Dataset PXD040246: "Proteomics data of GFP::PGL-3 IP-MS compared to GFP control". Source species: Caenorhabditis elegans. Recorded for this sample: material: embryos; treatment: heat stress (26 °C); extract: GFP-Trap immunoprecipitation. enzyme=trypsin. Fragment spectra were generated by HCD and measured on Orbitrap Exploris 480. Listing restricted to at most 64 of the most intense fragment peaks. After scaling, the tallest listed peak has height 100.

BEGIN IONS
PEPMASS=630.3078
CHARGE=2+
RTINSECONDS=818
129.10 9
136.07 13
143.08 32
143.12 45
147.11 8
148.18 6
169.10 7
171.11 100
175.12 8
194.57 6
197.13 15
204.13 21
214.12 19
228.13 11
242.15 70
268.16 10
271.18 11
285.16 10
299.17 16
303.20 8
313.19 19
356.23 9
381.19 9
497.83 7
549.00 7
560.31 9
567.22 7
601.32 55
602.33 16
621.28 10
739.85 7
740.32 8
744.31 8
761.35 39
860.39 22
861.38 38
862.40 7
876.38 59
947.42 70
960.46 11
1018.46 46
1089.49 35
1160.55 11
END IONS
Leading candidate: VAAAADC[+57.0215]PNSVGK 99%
Calculated mass: 1258.5976 Da; Share of listed intensity explained: 70%; Bonds covered: 9 of 12; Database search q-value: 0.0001; From protein: DeHydrogenases, Short chain (CELE_R119.3, O61709); Residues: 28-40; Order taken from the database: V1-A2, P8-S10
Assignments: y1-H2O 129.10; int. AA 143.08; a2 143.12; y1 147.11; b2 171.11; y2 204.13; int. AAA 214.12; b3 242.15; int. AAAA 285.16; y3 303.20; b4 313.19; y7^2 381.19; y6 601.32; y7 761.35; y8 876.38; y9 947.42; y10 1018.46; y11 1089.49